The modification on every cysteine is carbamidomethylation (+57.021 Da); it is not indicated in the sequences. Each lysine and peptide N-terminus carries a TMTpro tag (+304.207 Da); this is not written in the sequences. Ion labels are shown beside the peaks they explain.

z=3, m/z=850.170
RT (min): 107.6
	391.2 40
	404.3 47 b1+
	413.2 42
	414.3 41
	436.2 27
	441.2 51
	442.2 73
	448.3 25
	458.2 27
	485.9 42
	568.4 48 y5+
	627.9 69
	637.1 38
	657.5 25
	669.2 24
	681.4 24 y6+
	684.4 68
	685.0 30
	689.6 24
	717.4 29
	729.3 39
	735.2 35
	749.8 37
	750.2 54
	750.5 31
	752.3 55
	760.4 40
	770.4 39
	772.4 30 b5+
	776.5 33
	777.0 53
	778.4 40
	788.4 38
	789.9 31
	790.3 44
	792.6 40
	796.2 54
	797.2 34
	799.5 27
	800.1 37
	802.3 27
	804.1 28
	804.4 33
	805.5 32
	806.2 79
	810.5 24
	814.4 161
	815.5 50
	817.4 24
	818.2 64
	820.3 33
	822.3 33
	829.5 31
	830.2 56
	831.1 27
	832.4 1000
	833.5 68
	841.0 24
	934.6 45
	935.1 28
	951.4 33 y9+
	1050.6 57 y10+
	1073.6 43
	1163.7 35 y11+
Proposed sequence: VPGLTVVTNSLLVAQALAHANR
Estimated probability: 90%
Matched intensity: 8% | Bonds covered: 7 of 21 | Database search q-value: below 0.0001 | Order not shown by the fragments: P2-T5, V6-L11, A14-A16, A18-R22

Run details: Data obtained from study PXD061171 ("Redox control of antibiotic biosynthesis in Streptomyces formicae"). Derived from Streptomyces formicae. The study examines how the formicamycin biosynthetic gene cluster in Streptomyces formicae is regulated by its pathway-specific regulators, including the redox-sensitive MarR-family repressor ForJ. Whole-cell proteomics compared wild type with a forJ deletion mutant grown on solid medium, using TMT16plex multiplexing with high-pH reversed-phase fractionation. Sample conditions: material: whole-cell biomass; medium: SFM agar; time: 5 days growth. Cleavage enzyme: trypsin. Run on Orbitrap Eclipse, fragmented with CID. MS2 resolution: low (0.5 m/z tolerance).